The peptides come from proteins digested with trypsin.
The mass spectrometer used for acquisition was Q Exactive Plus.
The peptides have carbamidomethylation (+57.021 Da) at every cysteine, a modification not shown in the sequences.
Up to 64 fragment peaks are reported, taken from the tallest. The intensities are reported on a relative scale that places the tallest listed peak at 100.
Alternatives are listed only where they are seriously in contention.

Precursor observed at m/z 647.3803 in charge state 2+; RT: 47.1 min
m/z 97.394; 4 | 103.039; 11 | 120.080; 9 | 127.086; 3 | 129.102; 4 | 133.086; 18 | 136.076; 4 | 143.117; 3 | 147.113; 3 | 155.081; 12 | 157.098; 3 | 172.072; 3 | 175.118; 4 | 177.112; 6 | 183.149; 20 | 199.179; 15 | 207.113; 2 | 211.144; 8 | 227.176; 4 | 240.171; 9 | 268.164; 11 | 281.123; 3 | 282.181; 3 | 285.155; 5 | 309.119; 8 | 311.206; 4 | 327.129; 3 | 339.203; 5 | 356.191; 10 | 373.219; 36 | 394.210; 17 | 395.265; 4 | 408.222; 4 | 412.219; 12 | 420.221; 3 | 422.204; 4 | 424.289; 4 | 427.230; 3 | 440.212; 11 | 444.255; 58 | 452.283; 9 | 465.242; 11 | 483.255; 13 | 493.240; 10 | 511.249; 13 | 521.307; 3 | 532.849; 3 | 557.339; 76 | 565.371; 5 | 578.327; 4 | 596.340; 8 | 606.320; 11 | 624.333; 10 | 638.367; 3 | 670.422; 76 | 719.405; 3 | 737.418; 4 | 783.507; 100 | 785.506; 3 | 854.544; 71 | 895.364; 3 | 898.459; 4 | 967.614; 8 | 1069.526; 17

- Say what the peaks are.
  175.118: y1
373.219: y3
444.255: y4
557.339: y5
670.422: y6
783.507: y7
854.544: y8
532.849: y10++
327.129: b4
440.212: b5
511.249: b6
624.333: b7
737.418: b8
356.191: y3-NH3
427.230: y4-NH3
309.119: b4-H2O
422.204: b5-H2O
493.240: b6-H2O
606.320: b7-H2O
719.405: b8-H2O
412.219: a5
483.255: a6
596.340: a7
638.367: parent-H2O++
127.086: GP-CO internal
155.081: GP internal
183.149: PI-CO internal
199.179: LI-CO internal
211.144: PI internal
227.176: LI internal
268.164: GPI internal
282.181: PIA internal
339.203: GPIA internal
395.265: PIAL internal

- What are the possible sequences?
  GDGPIALILAPTR [firm]

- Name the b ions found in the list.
  b4, b5, b6, b7 and b8.